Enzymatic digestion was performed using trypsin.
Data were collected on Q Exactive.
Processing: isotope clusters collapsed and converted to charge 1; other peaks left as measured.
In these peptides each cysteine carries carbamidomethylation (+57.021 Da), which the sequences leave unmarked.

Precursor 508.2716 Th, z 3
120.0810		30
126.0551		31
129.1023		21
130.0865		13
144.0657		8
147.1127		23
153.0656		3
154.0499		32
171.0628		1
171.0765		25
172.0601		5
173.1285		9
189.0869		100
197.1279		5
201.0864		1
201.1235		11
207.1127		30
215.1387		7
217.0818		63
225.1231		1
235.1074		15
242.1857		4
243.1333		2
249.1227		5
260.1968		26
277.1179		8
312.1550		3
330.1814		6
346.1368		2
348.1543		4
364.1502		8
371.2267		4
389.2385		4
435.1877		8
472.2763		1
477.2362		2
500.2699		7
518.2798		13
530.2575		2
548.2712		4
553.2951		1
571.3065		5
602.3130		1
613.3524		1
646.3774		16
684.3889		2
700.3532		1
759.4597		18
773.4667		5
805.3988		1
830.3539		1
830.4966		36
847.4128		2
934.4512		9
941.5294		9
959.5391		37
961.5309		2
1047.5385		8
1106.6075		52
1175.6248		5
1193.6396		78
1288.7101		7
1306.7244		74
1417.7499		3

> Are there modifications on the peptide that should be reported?
The answer is no.

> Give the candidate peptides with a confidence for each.
SELSFEALKEELK
Probability correct: 99%
Other possibilities: none

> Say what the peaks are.
mz,ion
120.0810,F immonium
129.1023,y1-H2O
130.0865,y1-NH3
147.1127,y1
173.1285,int. LS-CO
189.0869,a2
201.0864,int. EA
201.1235,int. LS
207.1127,int. SF-CO
215.1387,int. EL-CO
217.0818,b2
225.1231,int. EL-H2O
235.1074,int. SF
242.1857,y2-H2O
243.1333,int. EL
249.1227,int. FE-CO
260.1968,y2
277.1179,int. FE
312.1550,b3-H2O
346.1368,int. SFE-H2O
348.1543,int. FEA
364.1502,int. SFE
371.2267,y3-H2O
389.2385,y3
435.1877,int. SFEA
477.2362,int. ELSF
500.2699,y4-H2O
518.2798,y4
646.3774,y5
759.4597,y6
830.4966,y7
941.5294,y8-H2O
959.5391,y8
1106.6075,y9
1175.6248,y10-H2O
1193.6396,y10
1288.7101,y11-H2O
1306.7244,y11
1417.7499,y12-H2O